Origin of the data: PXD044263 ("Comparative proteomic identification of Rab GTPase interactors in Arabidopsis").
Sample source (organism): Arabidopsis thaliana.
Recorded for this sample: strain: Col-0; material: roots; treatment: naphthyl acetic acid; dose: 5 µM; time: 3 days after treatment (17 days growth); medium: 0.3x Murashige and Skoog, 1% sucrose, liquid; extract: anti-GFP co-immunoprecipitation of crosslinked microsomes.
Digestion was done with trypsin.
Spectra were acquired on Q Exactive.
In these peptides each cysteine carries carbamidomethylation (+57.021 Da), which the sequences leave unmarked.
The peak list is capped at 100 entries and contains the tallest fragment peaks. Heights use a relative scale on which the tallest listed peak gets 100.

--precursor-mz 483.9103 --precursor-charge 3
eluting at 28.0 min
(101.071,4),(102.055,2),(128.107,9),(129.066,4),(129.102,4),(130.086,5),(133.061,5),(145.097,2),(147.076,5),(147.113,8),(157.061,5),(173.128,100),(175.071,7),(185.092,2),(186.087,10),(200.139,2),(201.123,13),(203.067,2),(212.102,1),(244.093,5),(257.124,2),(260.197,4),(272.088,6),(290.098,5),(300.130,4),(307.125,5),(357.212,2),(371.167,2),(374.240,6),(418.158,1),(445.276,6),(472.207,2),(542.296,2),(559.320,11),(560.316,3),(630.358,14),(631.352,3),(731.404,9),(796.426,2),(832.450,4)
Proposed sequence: SISSDQTTANANIK
Match confidence: 99%
Chemical formula: C58H100N18O25
Mass error: -1.1 ppm
Order not fixed by the main ion series: S1-I2, S3-Q6
Identified fragments: 147.113 y1; 260.197 y2; 374.240 y3; 445.276 y4; 559.320 y5; 630.358 y6; 731.404 y7; 832.450 y8; 201.123 b2; 129.102 y1-18; 130.086 y1-17; 357.212 y3-17; 542.296 y5-17; 472.207 b5-18; 173.128 a2; 147.076 int SS-28; 157.061 int SS-18; 175.071 int SS; 186.087 int AN; 203.067 int SD; 244.093 int DQ; 257.124 int ANA; 272.088 int SSD-18; 290.098 int SSD; 300.130 int NAN; 371.167 int ANAN; 418.158 int SSDQ; 101.071 Q immonium